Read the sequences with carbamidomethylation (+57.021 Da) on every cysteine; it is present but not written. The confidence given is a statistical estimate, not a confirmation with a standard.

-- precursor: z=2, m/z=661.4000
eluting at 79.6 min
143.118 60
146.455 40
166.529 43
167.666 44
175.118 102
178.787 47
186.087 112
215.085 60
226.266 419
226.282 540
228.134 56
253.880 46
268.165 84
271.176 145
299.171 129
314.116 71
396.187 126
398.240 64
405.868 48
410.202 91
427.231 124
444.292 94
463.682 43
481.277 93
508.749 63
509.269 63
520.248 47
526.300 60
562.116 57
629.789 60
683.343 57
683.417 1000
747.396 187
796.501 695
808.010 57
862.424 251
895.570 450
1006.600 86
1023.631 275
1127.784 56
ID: AGGLQVLPAVIQR, probability 0.99
Modified residues: none | Calculated mass: 1320.7878 Da | Intensity explained: 58% | Bond coverage: 6 of 12 | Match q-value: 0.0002 | From protein: V-type proton ATPase subunit H (CHLRE_01g027800v5, A8HQ97) | Position in protein: 214-226 | Organism: Chlamydomonas reinhardtii | Observed mass: 1320.785 Da
What each peak is: y1 175.118, y6 683.417, y7 796.501, y8 895.570, y9 1023.631, b3 186.087, b4 299.171, b5 427.231, b6 526.300, y9-NH3 1006.600, b5-NH3 410.202, b6-NH3 509.269, a4 271.176, internal QV 228.134, internal PAV 268.165, internal GLQV 398.240

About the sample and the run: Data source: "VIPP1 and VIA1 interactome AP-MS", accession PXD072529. The study covers Synechocystis sp. PCC 6803 and Chlamydomonas reinhardtii. The study identifies interaction partners of the chloroplast protein VIA1 and the thylakoid remodelling factor VIPP1, using FLAG and anti-VIPP1 co-immunoprecipitation with mass spectrometry in Chlamydomonas reinhardtii under standard and high light, in wild type and via1 backgrounds, with bead-only or untagged controls. A FLAG IP of a tagged VIA1 ortholog in Synechocystis sp. PCC 6803 tests conservation. Proteins were subjected to digestion with trypsin. The method of fragmentation was HCD.